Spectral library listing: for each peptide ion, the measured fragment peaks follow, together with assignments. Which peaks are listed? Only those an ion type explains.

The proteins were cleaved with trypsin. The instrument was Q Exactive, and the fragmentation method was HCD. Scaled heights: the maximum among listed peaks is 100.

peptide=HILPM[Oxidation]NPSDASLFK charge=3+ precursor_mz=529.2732
110.07  30% "imm H"
120.08  21% "imm F"
129.10  11% "y1-H2O"
130.09  11% "y1-NH3"
147.11  16% "y1"
157.10  6% "internal-PS-CO"
185.09  3% "internal-PS"
223.16  17% "a2"
231.15  26% "b4^2"
245.10  5% "internal-PM[Oxidation]"
251.15  26% "b2"
274.10  4% "internal-SDA"
294.18  22% "y2"
300.12  5% "internal-PSD"
304.67  12% "b5^2"
346.22  43% "b3-H2O"
359.14  11% "internal-PM[Oxidation]N"
364.23  100% "b3"
371.16  3% "internal-PSDA"
407.26  7% "y3"
423.72  2% "y8-H2O^2"
432.73  23% "y8^2"
461.29  6% "b4"
472.22  2% "internal-LPM[Oxidation]N"
494.30  7% "y4"
544.33  3% "b5-CH4SO"
565.34  14% "y5"
603.29  2% "y11-NH3^2"
608.32  23% "b5"
658.37  3% "b6-CH4SO"
662.36  2% "y6-H2O"
680.36  19% "y6"
722.37  16% "b6"
749.38  2% "y7-H2O"
767.39  30% "y7"
846.44  11% "y8-H2O"
864.45  51% "y8"
978.49  7% "y9"
Probability: 0.99

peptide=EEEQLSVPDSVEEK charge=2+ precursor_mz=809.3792
101.07  4% "imm Q"
102.06  22% "a1"
129.10  2% "y1-H2O"
147.11  4% "y1"
213.09  6% "internal-PD"
231.10  10% "a2"
240.10  10% "internal-EQ-H2O"
241.08  27% "b2-H2O"
258.11  16% "internal-EQ"
258.14  2% "y2-H2O"
259.09  22% "b2"
276.16  2% "y2"
353.18  3% "internal-EQL-H2O"
369.14  4% "internal-EEQ-H2O"
370.12  17% "b3-H2O"
371.20  4% "internal-EQL"
387.15  9% "internal-EEQ"
388.13  11% "b3"
498.18  16% "b4-H2O"
516.20  7% "b4"
528.23  6% "internal-PDSVE"
591.30  10% "y5"
606.82  2% "y11-H2O^2"
611.27  5% "b5-H2O"
629.28  6% "b5"
698.31  5% "b6-H2O"
706.33  4% "y6"
785.37  4% "y7-H2O"
797.38  3% "b7-H2O"
803.38  100% "y7"
902.45  16% "y8"
989.48  53% "y9"
1102.56  23% "y10"
1213.61  5% "y11-NH3"
Probability: 0.99

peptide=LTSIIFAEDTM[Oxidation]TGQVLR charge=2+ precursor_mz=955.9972
173.13  14% "internal-SI-CO"
175.12  19% "y1"
187.14  8% "a2"
197.13  11% "b2-H2O"
201.12  14% "internal-SI"
215.14  21% "b2"
227.18  10% "internal-II"
228.13  10% "internal-QV"
284.16  79% "b3-H2O"
288.20  16% "y2"
296.20  6% "internal-SII-H2O"
302.17  34% "b3"
314.21  12% "internal-SII"
374.24  12% "internal-IIF"
387.26  39% "a4"
397.24  68% "b4-H2O"
415.26  49% "b4"
500.35  10% "a5"
510.33  13% "b5-H2O"
515.33  6% "y4"
528.34  10% "b5"
572.35  15% "y5"
657.40  6% "b6-H2O"
673.40  16% "y6"
756.44  5% "y7-CH4SO"
820.44  9% "y7"
857.49  15% "b8-H2O"
921.48  24% "y8"
972.51  18% "b9-H2O"
1036.51  35% "y9"
1101.55  27% "y10-CH4SO"
1147.54  6% "y10-H2O"
1165.55  50% "y10"
1172.59  40% "y11-CH4SO"
1236.59  74% "y11"
1319.66  62% "y12-CH4SO"
1365.65  7% "y12-H2O"
1366.65  7% "y12-H2O M+1"
1383.66  100% "y12"
1432.74  24% "y13-CH4SO"
1496.75  37% "y13"
Probability: 0.99

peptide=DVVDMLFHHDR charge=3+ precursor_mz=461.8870
104.05  13% "imm M"
110.07  7% "imm H"
120.08  8% "imm F"
175.12  17% "y1"
187.11  100% "a2"
215.10  27% "b2"
217.14  4% "internal-ML-CO"
219.08  6% "internal-DM-CO"
245.13  2% "internal-ML"
247.07  8% "internal-DM"
282.64  7% "y4^2"
285.14  2% "internal-FH"
290.15  6% "y2"
346.14  11% "internal-VDM"
356.17  9% "y5^2"
360.16  4% "internal-DML"
412.71  9% "y6^2"
427.21  16% "y3"
459.23  2% "internal-VDML"
478.23  16% "y7^2"
526.74  2% "y8-H2O^2"
535.75  17% "y8^2"
547.24  2% "y4-NH3"
564.26  24% "y4"
576.28  1% "y9-H2O^2"
585.28  18% "y9^2"
711.33  28% "y5"
824.42  11% "y6"
955.46  5% "y7"
1070.48  5% "y8"
Probability: 0.99

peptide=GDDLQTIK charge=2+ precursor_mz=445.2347
101.07  34% "imm Q"
129.10  15% "y1-H2O"
130.09  35% "y1-NH3"
145.06  57% "a2"
147.11  71% "y1"
173.06  94% "b2"
187.14  8% "internal-TI-CO"
201.12  23% "internal-DL-CO"
203.07  11% "internal-DD-CO"
212.10  11% "internal-QT-H2O"
215.14  6% "internal-TI"
229.12  6% "internal-DL"
230.11  7% "internal-QT"
231.06  15% "internal-DD"
242.15  5% "internal-LQ"
242.19  2% "y2-H2O"
260.20  25% "y2"
270.07  10% "b3-H2O"
288.08  47% "b3"
325.19  10% "internal-LQT-H2O"
343.20  10% "internal-LQT"
357.18  9% "internal-DLQ"
361.24  46% "y3"
373.17  6% "a4"
383.16  3% "b4-H2O"
401.17  2% "b4"
458.22  18% "internal-DLQT"
471.30  20% "y4-H2O"
472.28  37% "y4-NH3"
489.30  64% "y4"
602.39  58% "y5"
699.40  9% "y6-H2O"
717.41  100% "y6"
Probability: 0.99

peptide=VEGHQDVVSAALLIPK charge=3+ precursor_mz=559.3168
101.07  11% "imm Q"
110.07  16% "imm H"
129.10  36% "y1-H2O"
130.09  13% "y1-NH3"
147.11  27% "y1"
201.12  21% "a2"
226.15  13% "y2-H2O"
227.14  18% "y2-NH3"
229.12  16% "b2"
230.11  15% "internal-SAA"
244.17  100% "y2"
256.17  8% "internal-AAL"
298.21  17% "internal-ALL"
333.65  25% "b6^2"
343.20  19% "internal-SAAL"
357.25  22% "y3"
369.25  12% "internal-AALL"
438.17  11% "internal-GHQD"
470.34  14% "y4"
583.42  15% "y5"
654.46  32% "y6"
666.29  68% "b6"
725.49  15% "y7"
737.36  16% "a7"
747.34  9% "b7-H2O"
765.35  99% "b7"
812.52  49% "y8"
864.42  13% "b8"
Probability: 0.99